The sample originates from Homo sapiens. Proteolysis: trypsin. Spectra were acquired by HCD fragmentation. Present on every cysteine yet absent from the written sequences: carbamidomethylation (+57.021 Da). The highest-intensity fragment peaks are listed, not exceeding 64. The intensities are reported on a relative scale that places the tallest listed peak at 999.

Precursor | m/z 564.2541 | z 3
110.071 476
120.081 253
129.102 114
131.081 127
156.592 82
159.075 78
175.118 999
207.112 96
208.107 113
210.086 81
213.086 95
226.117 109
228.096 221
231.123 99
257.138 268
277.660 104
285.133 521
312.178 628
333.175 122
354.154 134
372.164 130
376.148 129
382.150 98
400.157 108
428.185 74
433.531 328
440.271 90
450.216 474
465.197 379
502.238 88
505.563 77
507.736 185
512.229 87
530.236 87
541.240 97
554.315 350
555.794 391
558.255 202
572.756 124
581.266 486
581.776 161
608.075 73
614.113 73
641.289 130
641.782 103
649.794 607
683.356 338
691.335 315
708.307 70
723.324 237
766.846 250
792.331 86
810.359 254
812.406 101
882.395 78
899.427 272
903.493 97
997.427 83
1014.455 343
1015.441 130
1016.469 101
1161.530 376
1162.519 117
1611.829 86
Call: ASSFHFDSEENKHR [near certain, 99%]
Modified residues: none
Elemental formula: C72H103N23O25
Error: -5.4 ppm
Intensity explained: 73%
Backbone bonds with an ion: 13 of 13
Protein: Transmembrane 4 L6 family member 20 (TM4SF20, Q53R12)
Measured neutral mass: 1689.740 Da
Residues whose order the peaks leave open: none
Annotation: imm H at 110.071, imm F at 120.081, a2 at 131.081, y2++ at 156.592, b2 at 159.075, y1 at 175.118, b3-H2O at 228.096, int FH-CO at 257.138, y4++ at 277.660, int FH at 285.133, y2 at 312.178, y5-H2O++ at 333.175, int SFH-H2O at 354.154, int SFH at 372.164, int HFD at 400.157, y3 at 440.271, y7++ at 450.216, a5 at 502.238, y8++ at 507.736, b5-H2O at 512.229, b5 at 530.236, y4 at 554.315, parent-H2O+++ at 558.255, y9-NH3++ at 572.756, y9++ at 581.266, y10-NH3++ at 641.289, y10++ at 649.794, y5 at 683.356, y11++ at 723.324, y12++ at 766.846, b7 at 792.331, y13++ at 810.359, y6 at 812.406, y7-NH3 at 882.395, y7 at 899.427, y8-NH3 at 997.427, y8 at 1014.455, y9 at 1161.530